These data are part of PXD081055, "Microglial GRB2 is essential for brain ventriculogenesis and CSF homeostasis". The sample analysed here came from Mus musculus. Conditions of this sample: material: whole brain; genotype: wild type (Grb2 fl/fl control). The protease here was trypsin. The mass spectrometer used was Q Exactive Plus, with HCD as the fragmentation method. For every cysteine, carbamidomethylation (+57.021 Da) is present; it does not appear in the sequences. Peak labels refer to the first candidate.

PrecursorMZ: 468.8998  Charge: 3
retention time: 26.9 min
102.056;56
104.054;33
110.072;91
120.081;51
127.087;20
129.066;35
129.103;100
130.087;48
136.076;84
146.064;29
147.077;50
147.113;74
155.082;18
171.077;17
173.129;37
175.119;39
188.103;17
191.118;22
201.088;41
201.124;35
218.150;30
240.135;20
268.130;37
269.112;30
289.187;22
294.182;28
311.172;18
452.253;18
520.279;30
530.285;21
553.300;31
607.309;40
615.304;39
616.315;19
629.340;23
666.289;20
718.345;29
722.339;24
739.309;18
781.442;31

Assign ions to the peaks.
y1-H2O (129.103), immonium H (110.072), immonium Y (136.076), y1 (147.113), a2 (147.077), y1-NH3 (130.087), y12-NH3(2+) (607.309), y2-NH3 (201.124), y5 (553.300), y2 (218.150), y3 (289.187), y10(2+) (530.285), y4 (452.253), b8 (739.309)

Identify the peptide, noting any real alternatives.
SSGNHGQALTYAAK [0.99]

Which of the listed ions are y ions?
y1, y2, y3, y4, y5 and y10.

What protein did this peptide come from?
Serine racemase (Srr, Q9QZX7), residues 83 to 96.

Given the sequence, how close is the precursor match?
That is an error of -1.3 ppm, since the calculated m/z is 468.9004.